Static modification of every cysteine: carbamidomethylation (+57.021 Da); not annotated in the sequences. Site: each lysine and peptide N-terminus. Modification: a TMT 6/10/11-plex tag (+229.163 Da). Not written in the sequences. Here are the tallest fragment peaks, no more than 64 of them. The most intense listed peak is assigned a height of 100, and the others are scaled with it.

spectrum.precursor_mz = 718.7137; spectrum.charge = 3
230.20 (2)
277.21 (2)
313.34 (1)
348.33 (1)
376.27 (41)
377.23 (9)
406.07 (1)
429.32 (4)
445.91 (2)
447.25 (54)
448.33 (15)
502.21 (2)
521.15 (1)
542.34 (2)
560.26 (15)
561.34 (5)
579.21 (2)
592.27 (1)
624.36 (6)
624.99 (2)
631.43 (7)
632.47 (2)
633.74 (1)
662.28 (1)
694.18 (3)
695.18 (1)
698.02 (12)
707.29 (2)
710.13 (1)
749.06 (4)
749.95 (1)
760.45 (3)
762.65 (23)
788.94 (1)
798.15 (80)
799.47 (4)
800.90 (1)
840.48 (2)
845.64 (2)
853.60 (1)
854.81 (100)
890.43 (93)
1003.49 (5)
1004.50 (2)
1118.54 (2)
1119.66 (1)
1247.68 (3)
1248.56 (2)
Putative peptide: SMMDPVLDEFEAIAK
Estimated probability: 0.99
Also possible: nothing close
Modified residues: only the fixed ones
Formula: C90[13C]8H158N18[15N]2O29S2
Theoretical neutral mass: 2153.1154 Da
Error: +1.8 ppm
Share of listed intensity explained: 87%
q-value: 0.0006
From protein: Narbonolide/10-deoxymethynolide synthase PikA1 (PAPYR_8948, A0ABQ8U9J5)
Taxon: Paratrimastix pyriformis
Cleavage: one end was not made by the enzyme
Fragment matches: 854.81 (b13^2), 890.43 (b6), 798.15 (b12^2), 447.25 (y2), 376.27 (y1), 762.65 (b11^2), 560.26 (y3 or b8^2), 698.02 (b10^2), 377.23 (y1 isotope), 631.43 (y4), 1003.49 (b7), 429.32 (y2-H2O), 760.45 (y5), 694.18 (b4), 542.34 (y3-H2O), 1118.54 (b8), 1004.50 (b7 isotope), 632.47 (y4 isotope), 1119.66 (b8 isotope), 695.18 (b4 isotope)

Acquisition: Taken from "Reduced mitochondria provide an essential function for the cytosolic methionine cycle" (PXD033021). Source organism: Paratrimastix pyriformis. Digestion enzyme: trypsin. The measurements used Orbitrap Fusion as the mass spectrometer and CID for fragmentation. Fragment masses are of low resolution, good to about 0.5 m/z.